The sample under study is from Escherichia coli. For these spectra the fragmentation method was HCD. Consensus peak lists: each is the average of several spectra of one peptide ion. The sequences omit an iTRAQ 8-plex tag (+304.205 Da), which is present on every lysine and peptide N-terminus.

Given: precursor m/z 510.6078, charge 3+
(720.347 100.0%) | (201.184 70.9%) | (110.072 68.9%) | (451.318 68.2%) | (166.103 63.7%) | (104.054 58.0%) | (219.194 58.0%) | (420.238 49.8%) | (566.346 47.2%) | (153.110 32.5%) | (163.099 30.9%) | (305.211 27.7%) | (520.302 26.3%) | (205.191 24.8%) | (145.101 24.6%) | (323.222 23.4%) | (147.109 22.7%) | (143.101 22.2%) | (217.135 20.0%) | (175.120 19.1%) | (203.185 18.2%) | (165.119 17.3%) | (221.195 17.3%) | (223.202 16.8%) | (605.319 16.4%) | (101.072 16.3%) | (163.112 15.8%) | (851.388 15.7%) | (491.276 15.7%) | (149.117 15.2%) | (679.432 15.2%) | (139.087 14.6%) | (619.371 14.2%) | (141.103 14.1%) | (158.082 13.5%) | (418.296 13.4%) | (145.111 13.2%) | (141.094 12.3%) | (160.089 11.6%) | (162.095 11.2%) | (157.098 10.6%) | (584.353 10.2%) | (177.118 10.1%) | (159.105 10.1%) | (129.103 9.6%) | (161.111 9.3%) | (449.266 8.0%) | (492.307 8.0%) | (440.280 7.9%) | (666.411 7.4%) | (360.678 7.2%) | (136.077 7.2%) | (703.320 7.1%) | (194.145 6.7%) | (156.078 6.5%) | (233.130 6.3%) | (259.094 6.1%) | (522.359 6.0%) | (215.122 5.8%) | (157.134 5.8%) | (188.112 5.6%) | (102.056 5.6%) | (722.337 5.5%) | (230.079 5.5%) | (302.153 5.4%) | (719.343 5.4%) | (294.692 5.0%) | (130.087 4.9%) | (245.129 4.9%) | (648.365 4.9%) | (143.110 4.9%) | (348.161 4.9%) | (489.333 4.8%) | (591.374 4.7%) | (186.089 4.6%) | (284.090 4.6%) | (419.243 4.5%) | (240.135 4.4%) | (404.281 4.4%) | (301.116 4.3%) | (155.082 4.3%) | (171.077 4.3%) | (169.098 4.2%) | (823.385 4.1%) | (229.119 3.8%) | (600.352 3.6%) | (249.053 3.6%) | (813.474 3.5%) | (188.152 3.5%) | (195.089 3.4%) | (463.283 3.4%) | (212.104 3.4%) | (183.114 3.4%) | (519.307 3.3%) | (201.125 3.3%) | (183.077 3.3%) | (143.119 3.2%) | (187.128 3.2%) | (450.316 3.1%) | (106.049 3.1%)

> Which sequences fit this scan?
DANDMLDK
Est. probability: 99%

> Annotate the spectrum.
104.054 → Imm-M
301.116 → int AND
305.211 → cleaved tag
420.238 → b1
451.318 → y1
463.283 → a2
491.276 → b2
566.346 → y2
605.319 → b3
679.432 → y3
703.320 → b4-NH3
720.347 → b4
823.385 → a5
851.388 → b5